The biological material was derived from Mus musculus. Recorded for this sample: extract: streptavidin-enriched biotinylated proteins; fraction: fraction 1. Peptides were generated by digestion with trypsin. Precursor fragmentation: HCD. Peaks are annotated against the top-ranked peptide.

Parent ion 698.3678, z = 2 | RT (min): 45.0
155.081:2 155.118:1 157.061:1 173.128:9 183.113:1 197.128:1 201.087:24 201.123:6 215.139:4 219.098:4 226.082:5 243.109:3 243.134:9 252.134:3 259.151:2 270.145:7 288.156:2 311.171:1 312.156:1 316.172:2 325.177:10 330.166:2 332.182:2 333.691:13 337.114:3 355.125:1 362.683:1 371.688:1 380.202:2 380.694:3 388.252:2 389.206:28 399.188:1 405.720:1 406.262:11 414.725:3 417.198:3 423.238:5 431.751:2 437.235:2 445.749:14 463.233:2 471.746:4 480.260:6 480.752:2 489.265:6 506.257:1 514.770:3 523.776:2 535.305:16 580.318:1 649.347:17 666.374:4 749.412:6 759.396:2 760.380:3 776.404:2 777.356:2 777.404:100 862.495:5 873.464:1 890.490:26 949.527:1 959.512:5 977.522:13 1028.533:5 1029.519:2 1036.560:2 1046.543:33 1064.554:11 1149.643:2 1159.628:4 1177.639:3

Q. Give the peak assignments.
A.
y2 +EA	219.098
y3 +L	332.182
b1 +(+304.21)-T	406.262
b2 +E	535.305
b3 +N	649.347
b4 +Q	777.404
b5 +I	890.490
b6 +S	977.522
b7 +S	1064.554
b8 +L	1177.639
y2-H2O	201.087
b4-H2O	759.396
b4-NH3	760.380
b5-NH3	873.464
b6-H2O	959.512
b7-H2O	1046.543
b8-H2O	1159.628
a4	749.412
a5	862.495
a6	949.527
a7	1036.560
a8	1149.643
int. IS-CO	173.128
int. IS-H2O	183.113
int. IS	201.123
int. LE-CO	215.139
int. NQ	243.109
int. LE	243.134
int. ISS-H2O	270.145
int. ISS	288.156
int. SLE-H2O	312.156
int. SLE	330.166
int. SSLE	417.198

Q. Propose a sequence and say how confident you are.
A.
  (+304.21)-TENQISSLEA: 0.99